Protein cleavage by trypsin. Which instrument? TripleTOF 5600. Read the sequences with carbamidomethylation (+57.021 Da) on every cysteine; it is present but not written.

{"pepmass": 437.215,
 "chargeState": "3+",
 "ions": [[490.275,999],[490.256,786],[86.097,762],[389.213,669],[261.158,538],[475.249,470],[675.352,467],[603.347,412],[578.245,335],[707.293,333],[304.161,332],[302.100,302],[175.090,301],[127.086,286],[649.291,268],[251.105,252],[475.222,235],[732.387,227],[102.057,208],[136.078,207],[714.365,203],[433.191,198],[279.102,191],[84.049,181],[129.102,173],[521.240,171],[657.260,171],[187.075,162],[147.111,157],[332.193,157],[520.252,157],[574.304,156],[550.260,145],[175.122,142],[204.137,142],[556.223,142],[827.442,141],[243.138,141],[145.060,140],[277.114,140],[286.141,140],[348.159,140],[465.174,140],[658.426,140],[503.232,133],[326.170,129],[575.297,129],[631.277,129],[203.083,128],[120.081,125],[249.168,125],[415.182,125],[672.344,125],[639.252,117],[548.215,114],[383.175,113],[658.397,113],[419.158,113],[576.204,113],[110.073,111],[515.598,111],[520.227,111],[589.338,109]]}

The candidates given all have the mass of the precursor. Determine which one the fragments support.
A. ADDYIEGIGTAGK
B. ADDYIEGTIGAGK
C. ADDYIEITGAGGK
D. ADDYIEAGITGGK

C, namely ADDYIEITGAGGK. The counts of b and y ions that match are 8 for A, 9 for B, 12 for C and 9 for D.

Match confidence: almost certain, 99%
Marked peaks: 86.097 is imm. L/I; 129.102 is y1-H2O; 136.078 is imm. Y; 147.111 is y1; 187.075 is b2; 204.137 is y2; 261.158 is y3; 302.100 is b3; 332.193 is y4; 389.213 is y5; 490.256 is y6; 578.245 is b5; 603.347 is y7; 707.293 is b6; 714.365 is y8-H2O; 732.387 is y8